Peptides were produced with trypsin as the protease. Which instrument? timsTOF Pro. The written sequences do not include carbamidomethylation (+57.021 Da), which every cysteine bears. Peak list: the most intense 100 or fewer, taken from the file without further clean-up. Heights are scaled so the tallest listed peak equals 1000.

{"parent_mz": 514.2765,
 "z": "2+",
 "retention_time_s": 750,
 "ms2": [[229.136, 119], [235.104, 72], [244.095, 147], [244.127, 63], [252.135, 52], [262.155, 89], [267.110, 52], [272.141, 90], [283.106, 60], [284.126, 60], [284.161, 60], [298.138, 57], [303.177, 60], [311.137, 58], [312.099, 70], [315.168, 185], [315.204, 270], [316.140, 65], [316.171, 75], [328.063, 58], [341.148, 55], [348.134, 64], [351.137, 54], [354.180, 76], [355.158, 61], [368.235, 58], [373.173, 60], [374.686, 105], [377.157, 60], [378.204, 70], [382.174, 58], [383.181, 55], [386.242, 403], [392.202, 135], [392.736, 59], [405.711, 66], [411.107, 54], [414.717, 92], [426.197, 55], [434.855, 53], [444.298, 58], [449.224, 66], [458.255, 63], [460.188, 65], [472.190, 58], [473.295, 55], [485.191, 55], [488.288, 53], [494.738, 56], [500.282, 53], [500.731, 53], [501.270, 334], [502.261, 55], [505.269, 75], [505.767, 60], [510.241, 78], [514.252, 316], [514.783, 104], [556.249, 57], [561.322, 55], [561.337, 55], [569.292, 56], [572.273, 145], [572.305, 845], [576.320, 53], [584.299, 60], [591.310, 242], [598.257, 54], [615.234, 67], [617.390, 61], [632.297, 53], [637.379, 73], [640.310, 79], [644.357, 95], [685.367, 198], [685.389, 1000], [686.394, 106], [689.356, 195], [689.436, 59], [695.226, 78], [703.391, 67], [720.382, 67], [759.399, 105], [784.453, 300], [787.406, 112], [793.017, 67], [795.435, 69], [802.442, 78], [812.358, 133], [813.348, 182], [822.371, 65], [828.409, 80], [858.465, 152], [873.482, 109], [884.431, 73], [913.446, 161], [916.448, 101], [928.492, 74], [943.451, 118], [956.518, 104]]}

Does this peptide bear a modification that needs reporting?
No modification to report.

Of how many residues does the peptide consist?
The peptide has 11 residues.

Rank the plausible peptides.
AGDVLADAPAK
Confidence: very high, 99%
Not ruled out: none in contention

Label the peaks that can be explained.
315.204,y3
386.242,y4
501.270,y5
572.305,y6
685.389,y7
784.453,y8
392.736,y8^2+
956.518,y10
244.095,b3
505.269,precursor-H2O^2+
284.126,internal DAP
505.767,precursor-H2O^2+ iso1
686.394,y7 iso1

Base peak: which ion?
m/z 685.389, ion y7, the last 7 residues (LADAPAK), charge 1+.